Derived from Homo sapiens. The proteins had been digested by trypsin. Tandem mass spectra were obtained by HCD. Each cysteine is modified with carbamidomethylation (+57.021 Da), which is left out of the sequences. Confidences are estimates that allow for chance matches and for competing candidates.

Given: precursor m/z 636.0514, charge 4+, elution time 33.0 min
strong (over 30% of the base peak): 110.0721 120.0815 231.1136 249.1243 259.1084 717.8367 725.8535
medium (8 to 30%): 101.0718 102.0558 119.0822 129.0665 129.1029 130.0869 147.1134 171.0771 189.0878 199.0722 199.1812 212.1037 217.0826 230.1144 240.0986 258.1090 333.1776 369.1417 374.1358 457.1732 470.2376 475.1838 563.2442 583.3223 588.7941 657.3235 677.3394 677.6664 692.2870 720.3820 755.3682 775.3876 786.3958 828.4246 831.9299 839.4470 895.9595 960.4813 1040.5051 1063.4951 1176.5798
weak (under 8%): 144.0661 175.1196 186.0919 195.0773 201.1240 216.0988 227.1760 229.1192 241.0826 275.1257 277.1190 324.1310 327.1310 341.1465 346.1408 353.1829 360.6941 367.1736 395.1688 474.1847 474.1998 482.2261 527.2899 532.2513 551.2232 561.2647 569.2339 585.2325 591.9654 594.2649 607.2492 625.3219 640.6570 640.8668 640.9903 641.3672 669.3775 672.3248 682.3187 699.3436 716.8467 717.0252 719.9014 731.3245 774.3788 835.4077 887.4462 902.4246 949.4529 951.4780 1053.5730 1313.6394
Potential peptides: {"EFDTQ[Deamidated]EQLVHHINNDHIHGEK": "fairly high, 85%", "EFDTQEQLVHHINNDHIHGEK as its M+1 isotope": "very low, 10%"}
Either deamidation, or the instrument picked a heavier isotope.
Modified residues: deamidation on Q5; Calculated monoisotopic mass: 2540.1680 Da; Intensity explained: 57%; Backbone bonds with an ion: 16 of 20; Protein: Transcriptional activator GLI3 (GLI3, P10071); Residues: 490-510; Residues whose order the peaks leave open: E1-F2, D3-Q5, G19-E20
Fragment annotation, assuming the first: Imm-Q 101.0718, a1 102.0558, Imm-H 110.0721, Imm-F 120.0815, y1-H2O 129.1029, y1-NH3 130.0869, y1 147.1134, internal DT-CO 189.0878, internal DT-H2O 199.0722, internal DT 217.0826, internal EQ-CO 230.1144, internal EQ-H2O 240.0986, a2 249.1243, internal EQ 258.1090, b2-H2O 259.1084, internal HH 275.1257, b2 277.1190, internal HGE 324.1310, y3 333.1776, y6^2+ 360.6941, b3-H2O 374.1358, y4 470.2376, b4-H2O 475.1838, y9^2+ 532.2513, y5 583.3223, y10^2+ 588.7941, y16^3+ 640.6570, y16^3+ isotope 640.9903, y11^2+ 657.3235, y12-H2O^2+ 716.8467, y6 720.3820, y12^2+ 725.8535, y13^2+ 775.3876, y14^2+ 831.9299, y7 835.4077, y15-NH3^2+ 887.4462, y15^2+ 895.9595, y8 949.4529, y16-H2O^2+ 951.4780, y16^2+ 960.4813, y9 1063.4951, y10 1176.5798, y11 1313.6394